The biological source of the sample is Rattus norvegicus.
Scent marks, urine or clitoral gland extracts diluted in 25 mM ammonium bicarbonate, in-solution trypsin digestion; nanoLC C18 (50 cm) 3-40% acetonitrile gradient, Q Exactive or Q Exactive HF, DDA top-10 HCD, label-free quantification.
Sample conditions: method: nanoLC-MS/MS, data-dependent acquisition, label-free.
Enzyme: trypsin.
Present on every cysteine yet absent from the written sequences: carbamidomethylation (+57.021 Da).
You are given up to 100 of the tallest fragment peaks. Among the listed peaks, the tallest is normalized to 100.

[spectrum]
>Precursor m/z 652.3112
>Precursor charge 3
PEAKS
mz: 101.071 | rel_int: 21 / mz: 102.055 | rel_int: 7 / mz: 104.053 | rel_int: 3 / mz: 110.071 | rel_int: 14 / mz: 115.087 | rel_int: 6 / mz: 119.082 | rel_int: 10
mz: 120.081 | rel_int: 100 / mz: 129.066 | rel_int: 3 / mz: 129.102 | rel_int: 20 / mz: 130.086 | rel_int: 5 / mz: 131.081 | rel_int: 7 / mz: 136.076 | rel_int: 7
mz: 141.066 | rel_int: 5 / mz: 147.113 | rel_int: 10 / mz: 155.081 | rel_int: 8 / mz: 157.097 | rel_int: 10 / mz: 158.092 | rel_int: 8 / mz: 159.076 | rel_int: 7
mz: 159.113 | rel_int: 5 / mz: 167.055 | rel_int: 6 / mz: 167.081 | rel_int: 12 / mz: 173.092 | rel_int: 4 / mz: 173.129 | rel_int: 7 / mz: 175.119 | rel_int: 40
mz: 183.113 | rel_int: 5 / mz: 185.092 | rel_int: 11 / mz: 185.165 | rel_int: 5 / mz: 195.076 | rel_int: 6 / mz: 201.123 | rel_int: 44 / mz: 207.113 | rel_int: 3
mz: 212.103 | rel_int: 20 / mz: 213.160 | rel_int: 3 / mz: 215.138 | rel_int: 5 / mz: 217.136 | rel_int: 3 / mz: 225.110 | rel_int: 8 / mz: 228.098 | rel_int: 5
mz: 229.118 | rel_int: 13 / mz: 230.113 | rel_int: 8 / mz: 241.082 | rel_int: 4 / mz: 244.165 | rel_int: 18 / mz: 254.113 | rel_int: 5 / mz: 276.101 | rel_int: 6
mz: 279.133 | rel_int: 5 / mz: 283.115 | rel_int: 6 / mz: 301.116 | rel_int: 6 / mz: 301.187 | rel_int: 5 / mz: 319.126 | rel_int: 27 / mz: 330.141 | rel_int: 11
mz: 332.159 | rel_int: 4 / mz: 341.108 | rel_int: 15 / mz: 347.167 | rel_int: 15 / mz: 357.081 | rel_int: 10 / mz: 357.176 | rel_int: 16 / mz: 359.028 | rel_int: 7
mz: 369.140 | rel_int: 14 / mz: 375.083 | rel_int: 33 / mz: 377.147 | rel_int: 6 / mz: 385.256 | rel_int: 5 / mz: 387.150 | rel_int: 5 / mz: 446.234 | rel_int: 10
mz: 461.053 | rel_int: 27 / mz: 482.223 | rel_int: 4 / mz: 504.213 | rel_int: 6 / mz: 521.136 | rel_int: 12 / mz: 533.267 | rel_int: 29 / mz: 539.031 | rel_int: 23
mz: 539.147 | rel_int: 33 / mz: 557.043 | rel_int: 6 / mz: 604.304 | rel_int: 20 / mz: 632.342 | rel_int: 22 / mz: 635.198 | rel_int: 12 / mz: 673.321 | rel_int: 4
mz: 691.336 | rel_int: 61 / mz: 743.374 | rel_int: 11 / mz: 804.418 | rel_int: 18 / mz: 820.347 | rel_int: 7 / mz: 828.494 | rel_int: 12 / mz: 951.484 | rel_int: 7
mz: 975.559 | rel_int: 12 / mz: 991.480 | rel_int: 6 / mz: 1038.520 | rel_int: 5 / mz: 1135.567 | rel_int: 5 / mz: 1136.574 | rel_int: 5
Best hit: DIQM(+15.99)TQSPSFLSASVGDR
Assignment confidence: 99%
Modified residues: oxidation on M4; Monoisotopic mass: 1953.9102 Da; Mass error: +0.8 ppm; Explained intensity: 54%; Cleavages seen: 13 of 17; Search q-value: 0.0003; Peptide ends: one end was not made by the enzyme; Stretches of unproven order: D1-I2, T5-S7, G16-D17
Ion assignments:
| m/z | ion |
|---|---|
| 120.08 | imm(F) |
| 691.34 | y7 |
| 201.12 | a2 |
| 175.12 | y1 |
| 533.27 | y5 |
| 101.07 | imm(Q) |
| 212.10 | int(TQ-H2O) |
| 604.30 | y6 |
| 129.10 | int(VG-CO) |
| 804.42 | y8 |
| 357.18 | b3 |
| 347.17 | y3 |
| 229.12 | b2 |
| 167.08 | int(SP-H2O) |
| 330.14 | y3-NH3 |
| 185.09 | int(SP) |
| 157.10 | int(VG) |
| 446.23 | y4 |
| 230.11 | int(TQ) |
| 158.09 | y1-NH3 |
| 951.48 | y9 |
| 131.08 | int(SA-CO) |
| 159.08 | int(SA) |
| 820.35 | b7 |
| 504.21 | b4 |
| 377.15 | int(QM(+15.99)T) |
| 276.10 | int(QM(+15.99)) |
| 1038.52 | y10 |
| 141.07 | int(SA-H2O) |
| 1136.57 | y11 M+1 |
| 1135.57 | y11 |
| 673.32 | y7-H2O |
| 332.16 | int(PSF) |
| 104.05 | imm(M) |